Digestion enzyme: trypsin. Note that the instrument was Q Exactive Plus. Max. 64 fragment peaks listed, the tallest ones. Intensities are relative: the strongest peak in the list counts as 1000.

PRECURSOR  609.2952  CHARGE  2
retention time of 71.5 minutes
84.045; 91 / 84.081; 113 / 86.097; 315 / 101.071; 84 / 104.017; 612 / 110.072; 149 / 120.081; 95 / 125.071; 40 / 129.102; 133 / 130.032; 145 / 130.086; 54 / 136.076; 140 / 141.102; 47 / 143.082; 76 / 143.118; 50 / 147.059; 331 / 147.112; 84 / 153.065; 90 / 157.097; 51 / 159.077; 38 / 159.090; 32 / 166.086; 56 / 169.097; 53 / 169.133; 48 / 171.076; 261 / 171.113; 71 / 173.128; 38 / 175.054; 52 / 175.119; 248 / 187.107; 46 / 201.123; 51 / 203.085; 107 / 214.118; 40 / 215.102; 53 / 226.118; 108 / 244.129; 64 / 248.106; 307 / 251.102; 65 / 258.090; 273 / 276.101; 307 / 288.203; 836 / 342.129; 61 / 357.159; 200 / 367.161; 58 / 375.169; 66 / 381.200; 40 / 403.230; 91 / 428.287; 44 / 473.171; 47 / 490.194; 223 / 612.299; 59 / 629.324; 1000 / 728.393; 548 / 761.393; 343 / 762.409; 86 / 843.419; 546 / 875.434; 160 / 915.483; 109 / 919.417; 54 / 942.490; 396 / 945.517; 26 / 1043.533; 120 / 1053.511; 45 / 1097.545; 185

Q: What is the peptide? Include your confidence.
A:
1. C(+71.04)TVDVPEDLR (confidence 90%)

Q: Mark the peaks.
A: immonium E-H2O = 84.05, immonium L/I = 86.10, a1 = 147.06, TV-CO internal = 173.13, y1 = 175.12, VD-CO internal = 187.11, TV internal = 201.12, VD internal = 215.10, a2 = 248.11, b2-H2O = 258.09, b2 = 276.10, y2 = 288.20, PED internal = 342.13, b3-H2O = 357.16, b3 = 375.17, y3 = 403.23, b4 = 490.19, y5-NH3 = 612.30, y5 = 629.32, y6 = 728.39, y7 = 843.42, y8 = 942.49, y9 = 1043.53

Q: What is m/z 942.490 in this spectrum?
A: At m/z 942.490: y8, corresponding to the last 8 residues (VDVPEDLR), charge 1+.

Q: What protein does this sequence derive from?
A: RNA-binding protein FXR1 (Fxr1, Q61584), residues 129 to 138.

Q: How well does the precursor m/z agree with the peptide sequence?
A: m/z (calc) = 609.2952; error = 0.0 ppm.